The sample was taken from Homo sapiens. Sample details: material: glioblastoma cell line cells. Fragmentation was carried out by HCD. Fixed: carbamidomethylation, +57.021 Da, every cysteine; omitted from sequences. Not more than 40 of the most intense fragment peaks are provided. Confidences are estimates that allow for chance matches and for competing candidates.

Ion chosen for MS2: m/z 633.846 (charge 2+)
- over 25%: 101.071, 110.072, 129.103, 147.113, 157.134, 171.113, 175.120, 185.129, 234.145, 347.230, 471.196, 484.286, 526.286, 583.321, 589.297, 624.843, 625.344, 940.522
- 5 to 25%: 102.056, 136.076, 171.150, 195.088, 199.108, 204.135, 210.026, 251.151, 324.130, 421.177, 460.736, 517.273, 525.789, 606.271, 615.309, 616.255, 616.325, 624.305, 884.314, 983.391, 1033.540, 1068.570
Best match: TPQNQTIHLSK, almost certain, 99%
Modifications: none | Molecular formula: C54H91N17O18 | Explained intensity: 61% | Observed mass: 1265.677 Da
Matched peaks: imm. Q 101.071, imm. H 110.072, y1-H2O 129.103, y1 147.113, a2 171.113, b2 199.108, y2 234.145, IH internal 251.151, y3 347.230, b8++ 460.736, y4 484.286, b9++ 517.273, y9-H2O++ 525.789, y9-NH3++ 526.286, y10++ 583.321, precursor-H2O++ 624.843, precursor-H2O++ 13C 625.344, y8 940.522, b9 1033.540, y9 1068.570